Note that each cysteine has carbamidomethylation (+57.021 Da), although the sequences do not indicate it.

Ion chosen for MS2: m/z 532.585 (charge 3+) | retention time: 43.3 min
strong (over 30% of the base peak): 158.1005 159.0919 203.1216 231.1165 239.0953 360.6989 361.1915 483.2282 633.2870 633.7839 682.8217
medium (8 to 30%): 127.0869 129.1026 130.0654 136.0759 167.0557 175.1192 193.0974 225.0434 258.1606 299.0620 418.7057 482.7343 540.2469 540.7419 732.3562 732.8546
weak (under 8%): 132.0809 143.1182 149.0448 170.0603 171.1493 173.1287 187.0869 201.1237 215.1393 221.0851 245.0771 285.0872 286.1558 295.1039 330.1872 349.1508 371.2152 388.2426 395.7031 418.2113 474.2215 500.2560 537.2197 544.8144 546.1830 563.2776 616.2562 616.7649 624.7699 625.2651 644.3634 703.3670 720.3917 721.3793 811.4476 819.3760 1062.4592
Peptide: MVVWDEDGFQGRR selected as M+1
Certainty: 0.60
Alternative assignments: MVVWDEDGFQ(deam)GRR - 0.30
The 1 Da shift has two readings: isotope or deamidation.
Protein: Beta-crystallin A4 (CRYBA4, P53673); Protein's organism: Homo sapiens; Measured neutral mass: 1594.733 Da (M+1 peak)
What each peak is for the first candidate: {"y1": 175.1192, "y3": 388.2426, "y6": 720.3917, "y6(2+)": 360.6989, "y7(2+)": 418.2113, "y8(2+)": 482.7343, "y9(2+)": 540.2469, "y10(2+)": 633.2870, "y11(2+)": 682.8217, "y12(2+)": 732.3562, "b2": 231.1165, "b3": 330.1872, "y3-17": 371.2152, "y6-17": 703.3670, "y8-17(2+)": 474.2215, "y9-17": 1062.4592, "y10-17(2+)": 624.7699, "a2": 203.1216, "DE internal": 245.0771, "VW-28 internal": 258.1606, "VW internal": 286.1558, "WDED internal": 546.1830, "immonium W": 159.0919, "y10(2+)+i": 633.7839, "y12(2+)+i": 732.8546}

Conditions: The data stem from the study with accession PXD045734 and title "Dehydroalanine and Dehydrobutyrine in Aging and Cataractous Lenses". Source species: Homo sapiens. Sample details: material: lens fiber cells; extract: urea-insoluble fraction; lens region: inner nucleus. Digestion was done with trypsin. Instrument: Q Exactive (fragmentation by HCD).